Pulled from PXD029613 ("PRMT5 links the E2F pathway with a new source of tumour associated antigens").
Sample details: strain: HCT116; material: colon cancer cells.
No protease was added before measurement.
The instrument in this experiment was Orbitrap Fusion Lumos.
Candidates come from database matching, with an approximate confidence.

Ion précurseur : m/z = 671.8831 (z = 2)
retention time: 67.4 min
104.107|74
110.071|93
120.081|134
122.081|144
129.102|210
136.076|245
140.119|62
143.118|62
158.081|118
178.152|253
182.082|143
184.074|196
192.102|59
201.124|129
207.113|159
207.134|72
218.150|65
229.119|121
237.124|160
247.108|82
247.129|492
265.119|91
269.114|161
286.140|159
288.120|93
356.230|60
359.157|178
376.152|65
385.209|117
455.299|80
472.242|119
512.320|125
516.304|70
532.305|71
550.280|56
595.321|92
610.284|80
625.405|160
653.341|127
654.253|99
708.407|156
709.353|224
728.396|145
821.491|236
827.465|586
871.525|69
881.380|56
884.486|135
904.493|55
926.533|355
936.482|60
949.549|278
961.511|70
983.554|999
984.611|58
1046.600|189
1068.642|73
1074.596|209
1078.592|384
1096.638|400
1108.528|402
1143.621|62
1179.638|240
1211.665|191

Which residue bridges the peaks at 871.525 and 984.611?
The match is leucine or isoleucine (L/I): gap 113.086, residue mass 113.084.

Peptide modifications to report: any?
The answer is no.

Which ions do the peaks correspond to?
983.554: b11, 827.465: b9, 247.129: y2, 1096.638: b12, 926.533: b10, 1211.665: b13, 359.157: b4, 286.140: internal GID, 728.396: b8, 229.119: y2-H2O, 472.242: b5, 385.209: internal VGID, 288.120: b3, 1068.642: a12, 516.304: y5, 871.525: y9, 356.230: internal KGAV, 984.611: y10

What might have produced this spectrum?
* ASEAIKGAVVGIDL, 0.99

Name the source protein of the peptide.
Stress-70 protein, mitochondrial (HSPA9, P38646), residues 47 to 60.

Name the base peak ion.
The ion at m/z 983.554 is b11, corresponding to the first 11 residues (ASEAIKGAVVG), charge 1+.